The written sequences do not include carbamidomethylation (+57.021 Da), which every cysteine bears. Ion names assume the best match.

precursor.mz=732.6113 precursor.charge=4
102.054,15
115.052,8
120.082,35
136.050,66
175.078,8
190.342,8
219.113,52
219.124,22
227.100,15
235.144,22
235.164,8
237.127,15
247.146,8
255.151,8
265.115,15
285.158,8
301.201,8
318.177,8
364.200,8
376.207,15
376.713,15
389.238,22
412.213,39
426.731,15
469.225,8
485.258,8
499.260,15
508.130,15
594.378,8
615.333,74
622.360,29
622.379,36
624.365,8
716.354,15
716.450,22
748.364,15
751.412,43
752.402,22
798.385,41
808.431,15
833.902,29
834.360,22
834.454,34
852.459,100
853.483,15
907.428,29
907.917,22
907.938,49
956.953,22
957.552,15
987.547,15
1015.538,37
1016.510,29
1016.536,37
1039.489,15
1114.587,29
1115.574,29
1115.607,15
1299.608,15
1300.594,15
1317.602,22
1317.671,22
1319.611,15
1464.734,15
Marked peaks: y3 = 389.238 | y5 = 615.333 | y6 = 716.354 | y11 = 1317.602 | y12 = 1464.734 | y13^2 = 798.385 | y14^2 = 833.902 | y15^2 = 907.428 | y16^2 = 956.953 | b5^2 = 255.151 | b6 = 622.360 | b7 = 751.412 | b7^2 = 376.207 | b8 = 852.459 | b8^2 = 426.731 | b9 = 1015.538 | b10 = 1114.587 | y11-H2O = 1299.608 | y11-NH3 = 1300.594 | b2-NH3 = 237.127 | b8-H2O = 834.454 | b9-H2O^2 = 499.260 | a6 = 594.378 | int(FA) = 219.113 | int(PE) = 227.100 | int(VF) = 247.146 | int(TY) = 265.115 | int(VFA) = 318.177 | int(PELE) = 469.225 | immonium E = 102.054 | immonium F = 120.082 | b7 13C = 752.402 | y15^2 13C = 907.917 | y15^2 13C = 907.938 | b9 13C = 1016.536 | b10 13C = 1115.574 | b10 13C = 1115.607
Potential peptides: {"RPTGPIETYVFAMFDEDNKTPELEK": 0.99}
Mods: none
Elemental formula: C131H199N31O43S
Monoisotopic mass: 2926.4059 Da
Precursor mass error: +3.5 ppm
Explained intensity: 67%
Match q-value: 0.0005
Order taken from the database: R1-P5, D15-K19, P21-E22, L23-K25

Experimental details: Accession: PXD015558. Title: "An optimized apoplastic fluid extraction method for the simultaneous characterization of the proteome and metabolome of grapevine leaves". The sample was obtained from Vitis vinifera. Recorded for this sample: material: leaf apoplastic fluid; extract: apoplastic proteins, methanol/ammonium acetate precipitated, in-gel trypsin digest. The proteins underwent trypsin digestion. The experiment used TripleTOF 6600 as its mass spectrometer.